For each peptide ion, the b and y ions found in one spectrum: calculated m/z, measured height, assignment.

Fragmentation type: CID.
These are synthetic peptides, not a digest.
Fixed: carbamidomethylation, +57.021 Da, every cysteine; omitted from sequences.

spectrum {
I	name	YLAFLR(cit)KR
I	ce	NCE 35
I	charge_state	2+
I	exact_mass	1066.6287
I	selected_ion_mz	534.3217
peak_mz | int | assignment
175.119 | 11 | y1
277.155 | 41 | b2
287.195 | 2 | y4(2+)
303.214 | 81 | y2
348.192 | 21 | b3
360.729 | 7 | y5(2+)
396.248 | 83 | y6(2+)
452.790 | 16 | y7(2+)
460.299 | 20 | y3
495.260 | 11 | b4
573.383 | 34 | y4
608.344 | 23 | b5
720.452 | 47 | y5
765.429 | 2 | b6
791.489 | 100 | y6
893.524 | 4 | b7
904.573 | 1 | y7
}

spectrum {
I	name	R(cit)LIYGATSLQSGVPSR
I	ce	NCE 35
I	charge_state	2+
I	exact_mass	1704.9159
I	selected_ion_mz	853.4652
peak_mz | int | assignment
271.176 | 2 | b2
359.204 | 100 | y3
384.261 | 11 | b3
458.272 | 7 | y4
515.294 | 12 | y5
516.278 | 2 | y10(2+)
547.324 | 4 | b4
602.326 | 23 | y6
604.345 | 1 | b5
661.839 | 8 | y13(2+)
675.382 | 3 | b6
718.381 | 3 | y14(2+)
730.384 | 20 | y7
766.409 | 1 | b15(2+)
776.430 | 3 | b7
843.468 | 10 | y8
930.500 | 18 | y9
976.546 | 4 | b9
1031.548 | 24 | y10
1102.585 | 10 | y11
1104.605 | 8 | b10
1159.607 | 31 | y12
1191.637 | 4 | b11
1248.658 | 4 | b12
1322.670 | 31 | y13
1347.727 | 59 | b13
1435.754 | 12 | y14
}

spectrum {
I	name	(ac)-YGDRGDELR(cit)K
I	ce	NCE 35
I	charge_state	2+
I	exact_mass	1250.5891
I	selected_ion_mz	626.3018
peak_mz | int | assignment
263.103 | 4 | b2
304.198 | 4 | y2
417.282 | 9 | y3
418.164 | 3 | b7(2+)
437.741 | 25 | y7(2+)
474.707 | 2 | b8(2+)
523.765 | 4 | y9(2+)
534.231 | 6 | b4
546.325 | 23 | y4
553.249 | 3 | b9(2+)
591.252 | 5 | b5
661.352 | 1 | y5
706.279 | 49 | b6
718.373 | 4 | y6
835.322 | 41 | b7
948.406 | 100 | b8
989.501 | 7 | y8
1046.522 | 2 | y9
1105.491 | 22 | b9
}

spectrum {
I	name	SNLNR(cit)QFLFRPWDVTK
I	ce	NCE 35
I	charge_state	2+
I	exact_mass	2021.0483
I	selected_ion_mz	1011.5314
peak_mz | int | assignment
315.166 | 3 | b3
347.229 | 60 | y3
429.209 | 10 | b4
462.256 | 13 | y4
524.782 | 7 | y8(2+)
561.291 | 1 | b9(2+)
586.294 | 1 | b5
639.341 | 3 | b10(2+)
648.335 | 5 | y5
654.859 | 3 | y10(2+)
687.867 | 1 | b11(2+)
718.888 | 8 | y11(2+)
745.388 | 94 | y6
780.907 | 4 | b12(2+)
797.430 | 8 | y12(2+)
838.421 | 7 | b13(2+)
854.452 | 14 | y13(2+)
861.421 | 5 | b7
887.955 | 6 | b14(2+)
901.489 | 90 | y7
910.994 | 14 | y14(2+)
938.479 | 22 | b15(2+)
968.015 | 32 | y15(2+)
974.505 | 15 | b8
1048.557 | 52 | y8
1121.574 | 4 | b9
1161.641 | 57 | y9
1277.675 | 100 | b10
1308.710 | 73 | y10
1374.728 | 4 | b11
1436.769 | 84 | y11
1560.807 | 16 | b12
1593.854 | 2 | y12
1675.834 | 71 | b13
1707.897 | 1 | y13
1774.902 | 37 | b14
1820.981 | 1 | y14
1875.950 | 3 | b15
}

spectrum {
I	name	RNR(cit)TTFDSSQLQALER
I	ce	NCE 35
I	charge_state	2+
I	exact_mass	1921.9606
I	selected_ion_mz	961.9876
peak_mz | int | assignment
488.283 | 1 | y4
616.341 | 2 | y5
729.425 | 1 | y6
753.868 | 1 | b13(2+)
777.400 | 2 | b6
857.484 | 1 | y7
874.932 | 21 | b15(2+)
892.427 | 49 | b7
944.516 | 40 | y8
1031.548 | 100 | y9
1146.575 | 3 | y10
1194.550 | 1 | b10
1293.643 | 2 | y11
1307.634 | 2 | b11
1394.691 | 3 | y12
1435.692 | 2 | b12
1495.739 | 19 | y13
1748.856 | 5 | b15
1766.867 | 1 | y15
}

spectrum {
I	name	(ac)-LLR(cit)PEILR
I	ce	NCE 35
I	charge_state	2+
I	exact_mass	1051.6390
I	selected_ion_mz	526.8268
peak_mz | int | assignment
175.119 | 2 | y1
269.186 | 24 | b2
288.203 | 5 | y2
314.195 | 2 | y5(2+)
383.229 | 2 | b6(2+)
392.737 | 11 | y6(2+)
401.287 | 1 | y3
426.271 | 27 | b3
449.279 | 71 | y7(2+)
627.382 | 100 | y5
652.366 | 4 | b5
765.451 | 9 | b6
784.468 | 6 | y6
878.535 | 3 | b7
}

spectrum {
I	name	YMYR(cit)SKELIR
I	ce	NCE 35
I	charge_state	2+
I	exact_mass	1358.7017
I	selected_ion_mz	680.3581
peak_mz | int | assignment
288.203 | 3 | y2
295.111 | 11 | b2
373.232 | 1 | y6(2+)
401.287 | 10 | y3
451.775 | 2 | y7(2+)
458.174 | 14 | b3
530.330 | 14 | y4
533.306 | 34 | y8(2+)
598.826 | 9 | y9(2+)
615.260 | 2 | b4
745.457 | 100 | y6
830.387 | 1 | b6
902.542 | 8 | y7
959.429 | 4 | b7
1065.605 | 12 | y8
1072.513 | 2 | b8
1185.597 | 5 | b9
}

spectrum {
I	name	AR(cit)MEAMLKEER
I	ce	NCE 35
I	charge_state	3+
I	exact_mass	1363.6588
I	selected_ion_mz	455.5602
peak_mz | int | assignment
229.130 | 2 | b2
304.162 | 3 | y2
433.204 | 1 | y3
438.734 | 5 | y7(2+)
503.255 | 13 | y8(2+)
568.776 | 100 | y9(2+)
}

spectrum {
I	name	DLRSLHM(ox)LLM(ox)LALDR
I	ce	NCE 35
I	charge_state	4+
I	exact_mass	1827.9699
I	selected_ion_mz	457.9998
peak_mz | int | assignment
175.119 | 8 | y1
202.119 | 3 | y3(2+)
229.118 | 3 | b2
237.637 | 8 | y4(2+)
290.146 | 9 | y2
328.176 | 2 | b8(3+)
361.701 | 10 | b6(2+)
365.871 | 5 | b9(3+)
367.697 | 13 | y6(2+)
403.230 | 100 | y3
414.883 | 57 | b10(3+)
424.239 | 2 | y7(2+)
435.219 | 5 | b7(2+)
452.577 | 12 | b11(3+)
474.267 | 25 | y4
476.256 | 56 | b12(3+)
482.260 | 5 | y12(3+)
534.294 | 2 | y13(3+)
548.303 | 17 | b9(2+)
554.299 | 1 | y9(2+)
585.336 | 6 | b5
587.351 | 15 | y5
621.820 | 79 | b10(2+)
622.828 | 4 | y10(2+)
678.362 | 81 | b11(2+)
679.370 | 13 | y11(2+)
713.881 | 2 | b12(2+)
722.394 | 3 | b6
1095.598 | 1 | b9
}

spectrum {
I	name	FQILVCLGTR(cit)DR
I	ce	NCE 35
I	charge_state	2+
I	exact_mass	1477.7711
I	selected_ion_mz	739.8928
peak_mz | int | assignment
276.134 | 25 | b2
290.146 | 7 | y2
389.218 | 26 | b3
447.231 | 7 | y3
489.245 | 2 | y8(2+)
502.302 | 17 | b4
548.279 | 19 | y4
601.371 | 37 | b5
602.329 | 10 | y10(2+)
605.300 | 49 | y5
652.837 | 1 | b11(2+)
666.359 | 2 | y11(2+)
718.384 | 100 | y6
761.401 | 11 | b6
874.486 | 28 | b7
878.415 | 82 | y7
931.507 | 15 | b8
977.483 | 44 | y8
1032.555 | 7 | b9
1090.567 | 48 | y9
1189.640 | 8 | b10
1203.651 | 35 | y10
1304.667 | 5 | b11
1331.710 | 2 | y11
}

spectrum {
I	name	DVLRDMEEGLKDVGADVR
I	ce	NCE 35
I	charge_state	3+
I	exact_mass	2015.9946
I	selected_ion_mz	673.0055
peak_mz | int | assignment
215.103 | 1 | b2
230.629 | 2 | y4(2+)
274.187 | 39 | y2
300.161 | 2 | b5(2+)
389.214 | 2 | y3
430.203 | 9 | b7(2+)
460.251 | 2 | y4
484.288 | 2 | b4
486.777 | 2 | y9(2+)
515.288 | 13 | y10(2+)
517.273 | 18 | y5
523.235 | 1 | b9(2+)
579.777 | 15 | b10(2+)
599.315 | 8 | b5
616.341 | 27 | y6
643.824 | 5 | b11(2+)
701.338 | 24 | b12(2+)
730.355 | 4 | b6
731.368 | 31 | y7
750.872 | 8 | b13(2+)
767.364 | 3 | y14(2+)
814.901 | 9 | b15(2+)
859.398 | 21 | b7
872.415 | 100 | b16(2+)
901.957 | 3 | y16(2+)
921.949 | 3 | b17(2+)
988.440 | 14 | b8
1029.569 | 1 | y10
1045.462 | 13 | b9
1158.546 | 25 | b10
1286.641 | 4 | b11
}

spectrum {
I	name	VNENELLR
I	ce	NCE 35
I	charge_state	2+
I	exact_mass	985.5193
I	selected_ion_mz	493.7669
peak_mz | int | assignment
175.119 | 34 | y1
214.119 | 32 | b2
265.668 | 2 | y4(2+)
288.203 | 29 | y2
322.690 | 3 | y5(2+)
343.161 | 22 | b3
387.211 | 7 | y6(2+)
401.287 | 39 | y3
444.233 | 47 | y7(2+)
457.204 | 17 | b4
530.330 | 24 | y4
586.247 | 13 | b5
644.373 | 56 | y5
699.331 | 8 | b6
773.415 | 100 | y6
812.415 | 13 | b7
887.458 | 19 | y7
}